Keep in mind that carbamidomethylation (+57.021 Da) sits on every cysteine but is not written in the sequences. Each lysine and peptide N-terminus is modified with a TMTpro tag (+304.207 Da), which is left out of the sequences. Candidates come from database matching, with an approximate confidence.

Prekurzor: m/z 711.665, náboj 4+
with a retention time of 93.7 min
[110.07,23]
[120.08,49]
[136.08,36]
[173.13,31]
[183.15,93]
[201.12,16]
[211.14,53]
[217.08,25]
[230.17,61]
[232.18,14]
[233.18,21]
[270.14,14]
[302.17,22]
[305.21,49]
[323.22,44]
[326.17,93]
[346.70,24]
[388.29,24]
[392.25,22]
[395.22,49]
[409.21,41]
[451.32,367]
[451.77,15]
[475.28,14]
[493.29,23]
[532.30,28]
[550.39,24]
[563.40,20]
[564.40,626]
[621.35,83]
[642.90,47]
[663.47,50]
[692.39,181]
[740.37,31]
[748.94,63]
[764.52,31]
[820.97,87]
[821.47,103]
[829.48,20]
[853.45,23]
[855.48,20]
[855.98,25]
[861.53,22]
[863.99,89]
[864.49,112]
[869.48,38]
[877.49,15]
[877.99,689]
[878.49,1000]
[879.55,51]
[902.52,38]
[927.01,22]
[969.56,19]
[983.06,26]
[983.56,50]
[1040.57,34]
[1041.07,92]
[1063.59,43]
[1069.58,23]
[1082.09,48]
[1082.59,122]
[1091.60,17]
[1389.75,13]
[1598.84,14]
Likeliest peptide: STQAPLIIRPDSGNPLDTVLK
Certainty: 0.99
Modifications: only the fixed ones; Calculated monoisotopic mass: 2842.6413 Da; Matched intensity: 79%; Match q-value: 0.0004; Protein: Nicotinamide phosphoribosyltransferase (NAMPT, P43490); Position in protein: 303-323; Organism: Homo sapiens; Residues whose order the peaks leave open: P5-L6, I7-R9, P10-D11, S12-G13, P15-L16
Ions assigned:
[110.07,23] ?
[120.08,49] ?
[136.08,36] ?
[173.13,31] int. TV-CO
[183.15,93] int. PL-CO
[201.12,16] int. TV
[211.14,53] int. PL
[217.08,25] int. DT
[230.17,61] ?
[232.18,14] ?
[233.18,21] ?
[270.14,14] ?
[302.17,22] ?
[305.21,49] tag ion
[323.22,44] ?
[326.17,93] int. PLD
[346.70,24] ?
[388.29,24] ?
[392.25,22] b(1)
[395.22,49] ?
[409.21,41] ?
[451.32,367] y(1)
[451.77,15] ?
[475.28,14] b(2)-H2O
[493.29,23] b(2)
[532.30,28] ?
[550.39,24] ?
[563.40,20] ?
[564.40,626] y(2)
[621.35,83] b(3)
[642.90,47] b(9)^2
[663.47,50] y(3)
[692.39,181] b(4)
[740.37,31] ?
[748.94,63] b(11)^2
[764.52,31] y(4)
[820.97,87] b(13)^2
[821.47,103] b(13)^2 13C
[829.48,20] ?
[853.45,23] ?
[855.48,20] ?
[855.98,25] ?
[861.53,22] y(5)-H2O
[863.99,89] ?
[864.49,112] ?
[869.48,38] b(14)-NH3^2
[877.49,15] ?
[877.99,689] b(14)^2
[878.49,1000] b(14)^2 13C
[879.55,51] y(5)
[902.52,38] b(6)
[927.01,22] ?
[969.56,19] ?
[983.06,26] b(16)^2
[983.56,50] b(16)^2 13C
[1040.57,34] b(17)^2
[1041.07,92] ?
[1063.59,43] ?
[1069.58,23] ?
[1082.09,48] b(18)-H2O^2
[1082.59,122] b(18)-NH3^2
[1091.60,17] ?
[1389.75,13] ?
[1598.84,14] ?

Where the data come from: The sample material stems from Homo sapiens. Protease: trypsin. Acquired on Orbitrap Exploris 480 with HCD.